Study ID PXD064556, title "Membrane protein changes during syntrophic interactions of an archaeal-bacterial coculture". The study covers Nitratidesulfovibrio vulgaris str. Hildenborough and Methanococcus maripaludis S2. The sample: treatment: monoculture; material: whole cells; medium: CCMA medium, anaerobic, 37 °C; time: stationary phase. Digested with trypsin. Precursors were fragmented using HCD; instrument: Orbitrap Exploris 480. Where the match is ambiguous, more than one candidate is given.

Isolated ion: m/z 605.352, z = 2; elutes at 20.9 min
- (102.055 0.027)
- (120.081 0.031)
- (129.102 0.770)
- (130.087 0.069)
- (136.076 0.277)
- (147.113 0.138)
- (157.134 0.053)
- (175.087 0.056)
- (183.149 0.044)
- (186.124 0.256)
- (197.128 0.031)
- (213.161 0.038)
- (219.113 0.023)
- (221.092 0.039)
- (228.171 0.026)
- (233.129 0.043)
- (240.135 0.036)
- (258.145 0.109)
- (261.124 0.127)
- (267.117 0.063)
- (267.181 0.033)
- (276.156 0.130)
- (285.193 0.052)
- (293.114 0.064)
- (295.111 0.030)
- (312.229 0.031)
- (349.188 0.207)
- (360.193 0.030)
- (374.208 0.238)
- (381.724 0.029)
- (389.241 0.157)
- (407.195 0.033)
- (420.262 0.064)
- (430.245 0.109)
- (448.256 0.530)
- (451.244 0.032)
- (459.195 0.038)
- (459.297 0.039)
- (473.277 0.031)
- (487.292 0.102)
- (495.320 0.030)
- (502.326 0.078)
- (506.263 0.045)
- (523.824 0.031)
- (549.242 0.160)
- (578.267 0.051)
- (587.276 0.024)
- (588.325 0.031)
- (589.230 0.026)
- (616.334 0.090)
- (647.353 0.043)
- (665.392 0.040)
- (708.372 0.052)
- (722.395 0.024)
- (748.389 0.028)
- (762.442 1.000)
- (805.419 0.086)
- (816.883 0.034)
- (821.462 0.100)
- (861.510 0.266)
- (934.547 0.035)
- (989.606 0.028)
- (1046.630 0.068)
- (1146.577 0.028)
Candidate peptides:
* YGKVPYIIEK (confident)
Mods: none | Explained intensity: 81% | Bond coverage: 9 of 9 | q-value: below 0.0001 | Protein's organism: Methanococcus maripaludis | Neutral mass: 1208.689 Da | Order not shown by the fragments: none
Peak identities: 147.113: y1, 276.156: y2, 389.241: y3, 502.326: y4, 665.392: y5, 762.442: y6, 381.724: y6(2+), 861.510: y7, 989.606: y8, 1046.630: y9, 221.092: b2, 349.188: b3, 448.256: b4, 708.372: b6, 821.462: b7, 934.547: b8, 129.102: y1-H2O, 130.087: y1-NH3, 258.145: y2-H2O, 430.245: b4-H2O, 420.262: a4, 186.124: internal GK, 197.128: internal VP, 228.171: internal KV, 233.129: internal PY-CO, 261.124: internal PY, 285.193: internal GKV, 360.193: internal VPY, 374.208: internal PYI, 473.277: internal VPYI, 487.292: internal PYII, 616.334: internal PYIIE, 102.055: Imm-E, 136.076: Imm-Y